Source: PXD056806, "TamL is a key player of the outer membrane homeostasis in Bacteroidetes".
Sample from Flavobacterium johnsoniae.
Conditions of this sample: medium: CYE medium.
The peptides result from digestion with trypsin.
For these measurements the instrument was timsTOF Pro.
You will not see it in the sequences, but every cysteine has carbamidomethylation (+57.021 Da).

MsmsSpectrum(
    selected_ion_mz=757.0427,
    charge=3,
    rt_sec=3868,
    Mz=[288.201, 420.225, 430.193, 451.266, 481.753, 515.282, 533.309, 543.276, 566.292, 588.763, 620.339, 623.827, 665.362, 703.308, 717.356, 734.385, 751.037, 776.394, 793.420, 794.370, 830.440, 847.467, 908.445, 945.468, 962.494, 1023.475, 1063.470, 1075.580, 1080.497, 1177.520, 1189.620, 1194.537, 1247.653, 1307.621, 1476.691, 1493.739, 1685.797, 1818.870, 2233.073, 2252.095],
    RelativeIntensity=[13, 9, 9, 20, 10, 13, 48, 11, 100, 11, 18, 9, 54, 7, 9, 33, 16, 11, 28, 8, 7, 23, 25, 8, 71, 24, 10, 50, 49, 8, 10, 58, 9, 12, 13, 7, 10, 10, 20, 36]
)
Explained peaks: 288.201 (y2); 420.225 (b3); 430.193 (int. SNLD); 451.266 (y3); 481.753 (b8 2+); 533.309 (b4); 566.292 (y4); 588.763 (y10-H2O 2+); 620.339 (b5); 623.827 (b11 2+); 665.362 (y5); 703.308 (y12-NH3 2+); 717.356 (b6-NH3); 734.385 (b6); 751.037 (prec-H2O 3+); 776.394 (y6-NH3); 793.420 (y6); 794.370 (b14-NH3 2+); 830.440 (b7-NH3); 847.467 (b7); 908.445 (y7); 945.468 (b8-NH3); 962.494 (b8); 1023.475 (y8); 1063.470 (y9-NH3); 1075.580 (b9); 1080.497 (y9); 1177.520 (y10-NH3); 1189.620 (b10); 1194.537 (y10); 1307.621 (y11); 1476.691 (b13)
Match: KYQISNLDLNGDDQVDYLR (prob. 99%)
Elemental formula: C98H153N27O35; Monoisotopic mass: 2268.1022 Da; Precursor error: +1.8 ppm; Intensity explained: 87%; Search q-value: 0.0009; Specificity: one end was not made by the enzyme